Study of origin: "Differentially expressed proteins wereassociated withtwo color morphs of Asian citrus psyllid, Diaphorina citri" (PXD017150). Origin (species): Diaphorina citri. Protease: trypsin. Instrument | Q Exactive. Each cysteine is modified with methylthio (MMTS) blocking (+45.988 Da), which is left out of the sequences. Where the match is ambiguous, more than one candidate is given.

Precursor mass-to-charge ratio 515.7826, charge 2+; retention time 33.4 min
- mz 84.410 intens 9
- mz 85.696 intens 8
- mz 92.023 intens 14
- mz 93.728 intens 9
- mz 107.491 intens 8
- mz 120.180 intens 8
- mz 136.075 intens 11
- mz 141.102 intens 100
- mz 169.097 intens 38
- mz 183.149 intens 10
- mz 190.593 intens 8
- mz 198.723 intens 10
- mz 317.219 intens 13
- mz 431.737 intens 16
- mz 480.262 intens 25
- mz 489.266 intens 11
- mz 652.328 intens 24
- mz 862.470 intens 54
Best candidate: APPLYGDLGK [almost certain]
Modified residues: none
Formula: C48H75N11O14
Error: +1.1 ppm
Bonds covered: 5 of 9
Precursor neutral mass: 1029.551 Da
Assignments: y3 at 317.219, y5 at 489.266, y6 at 652.328, y8 at 862.470, y8^2 at 431.737, y9^2 at 480.262, b2 at 169.097, a2 at 141.102, Imm-Y at 136.075